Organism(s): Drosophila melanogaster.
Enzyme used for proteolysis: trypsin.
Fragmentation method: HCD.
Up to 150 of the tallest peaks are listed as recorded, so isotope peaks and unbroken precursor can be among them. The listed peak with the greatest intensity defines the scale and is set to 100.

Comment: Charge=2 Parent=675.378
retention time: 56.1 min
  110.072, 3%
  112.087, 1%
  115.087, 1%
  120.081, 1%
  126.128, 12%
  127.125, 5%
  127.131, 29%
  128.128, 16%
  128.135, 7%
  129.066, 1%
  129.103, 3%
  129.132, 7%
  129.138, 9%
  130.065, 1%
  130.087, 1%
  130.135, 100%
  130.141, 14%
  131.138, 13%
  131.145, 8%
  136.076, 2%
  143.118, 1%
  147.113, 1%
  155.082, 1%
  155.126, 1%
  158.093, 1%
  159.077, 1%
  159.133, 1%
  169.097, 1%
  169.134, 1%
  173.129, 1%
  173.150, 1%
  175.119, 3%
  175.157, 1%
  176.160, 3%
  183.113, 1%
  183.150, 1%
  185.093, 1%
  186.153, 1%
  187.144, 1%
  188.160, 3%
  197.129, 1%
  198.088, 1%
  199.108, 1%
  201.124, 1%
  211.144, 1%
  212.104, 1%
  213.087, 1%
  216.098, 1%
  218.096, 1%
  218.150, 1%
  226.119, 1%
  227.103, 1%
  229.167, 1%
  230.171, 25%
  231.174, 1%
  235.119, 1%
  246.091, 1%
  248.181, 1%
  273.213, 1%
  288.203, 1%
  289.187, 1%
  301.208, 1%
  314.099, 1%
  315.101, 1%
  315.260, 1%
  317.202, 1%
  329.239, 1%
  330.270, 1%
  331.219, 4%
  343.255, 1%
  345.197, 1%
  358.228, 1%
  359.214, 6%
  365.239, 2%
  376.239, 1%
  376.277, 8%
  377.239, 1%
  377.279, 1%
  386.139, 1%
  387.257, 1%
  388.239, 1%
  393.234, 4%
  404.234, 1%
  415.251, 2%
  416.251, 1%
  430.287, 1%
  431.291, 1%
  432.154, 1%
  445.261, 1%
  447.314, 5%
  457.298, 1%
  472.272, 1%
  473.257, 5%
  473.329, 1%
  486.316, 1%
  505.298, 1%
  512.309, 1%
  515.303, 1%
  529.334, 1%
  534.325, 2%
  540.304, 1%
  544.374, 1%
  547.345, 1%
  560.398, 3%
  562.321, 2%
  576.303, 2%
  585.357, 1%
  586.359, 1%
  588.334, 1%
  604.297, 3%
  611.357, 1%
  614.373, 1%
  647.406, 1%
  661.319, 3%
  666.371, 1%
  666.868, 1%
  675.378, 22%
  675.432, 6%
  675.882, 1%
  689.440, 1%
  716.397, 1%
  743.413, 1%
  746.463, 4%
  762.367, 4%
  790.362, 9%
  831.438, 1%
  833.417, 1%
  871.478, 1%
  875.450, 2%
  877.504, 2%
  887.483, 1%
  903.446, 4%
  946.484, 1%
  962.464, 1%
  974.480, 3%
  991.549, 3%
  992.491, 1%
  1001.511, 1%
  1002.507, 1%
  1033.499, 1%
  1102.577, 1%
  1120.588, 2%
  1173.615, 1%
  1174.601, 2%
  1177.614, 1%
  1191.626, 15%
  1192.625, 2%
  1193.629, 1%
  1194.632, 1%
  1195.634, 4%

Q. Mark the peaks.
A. 376.277 y1, 447.314 y2, 560.398 y3, 689.440 y4, 746.463 y5, 877.504 y6, 991.549 y7, 359.214 b1, 473.257 b2, 604.297 b3, 661.319 b4, 790.362 b5, 903.446 b6, 974.480 b7, 430.287 y2-NH3, 331.219 a1, 445.261 a2, 576.303 a3, 762.367 a5, 875.450 a6, 946.484 a7, 666.371 precursor-H2O++, 666.868 precursor-NH3++, 675.378 precursor++, 432.154 int(NMGE), 230.171 cleaved tag, 126.128 reporter, 127.125 reporter, 127.131 reporter, 128.128 reporter, 128.135 reporter, 129.132 reporter, 129.138 reporter, 130.135 reporter, 130.141 reporter, 131.138 reporter, 131.145 reporter, 231.174 cleaved tag isotope, 377.279 y1 isotope, 675.882 precursor++ isotope

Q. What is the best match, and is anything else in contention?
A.
1) (tmt)-ENMGELAK(tmt)	confident, 99%

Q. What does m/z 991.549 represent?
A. Peak at m/z 991.549, assigned y7: the last 7 residues (NMGELAK), charge 1+.

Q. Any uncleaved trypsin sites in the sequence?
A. There are none.